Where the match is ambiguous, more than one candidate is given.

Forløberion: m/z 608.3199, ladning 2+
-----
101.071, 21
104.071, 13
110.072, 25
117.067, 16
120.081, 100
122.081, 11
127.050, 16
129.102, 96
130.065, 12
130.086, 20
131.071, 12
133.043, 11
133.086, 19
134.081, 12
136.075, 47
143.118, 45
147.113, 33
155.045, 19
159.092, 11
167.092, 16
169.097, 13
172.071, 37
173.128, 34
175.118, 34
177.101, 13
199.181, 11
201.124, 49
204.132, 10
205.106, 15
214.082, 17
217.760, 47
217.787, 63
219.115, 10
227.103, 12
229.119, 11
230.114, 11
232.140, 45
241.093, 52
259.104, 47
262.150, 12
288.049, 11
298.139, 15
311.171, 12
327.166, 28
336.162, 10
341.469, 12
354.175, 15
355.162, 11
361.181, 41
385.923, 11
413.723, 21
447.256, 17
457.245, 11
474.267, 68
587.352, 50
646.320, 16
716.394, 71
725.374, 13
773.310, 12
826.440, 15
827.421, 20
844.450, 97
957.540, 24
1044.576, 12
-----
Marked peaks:
175.118  y1
361.181  y2
474.267  y3
587.352  y4
716.394  y5
844.450  y6
957.540  y7
1044.576  y8
172.071  b2
259.104  b3
457.245  y3-NH3
826.440  y6-H2O
827.421  y6-NH3
413.723  y6-H2O^2
155.045  b2-NH3
241.093  b3-H2O
354.175  b4-H2O
355.162  b4-NH3
101.071  imm Q
Proposed peptide: GNSLQEILE[+57.0215]R
How sure: 70%

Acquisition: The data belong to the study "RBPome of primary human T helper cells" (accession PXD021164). The specimen is from Homo sapiens. Sample details: material: CD4+ T helper cells (TH0 culture); treatment: UV crosslinking; extract: oligo-dT RNA interactome capture eluate, RNase treated. The protein sample was treated with trypsin for digestion. Tandem mass spectra were obtained on Q Exactive HF by means of HCD fragmentation.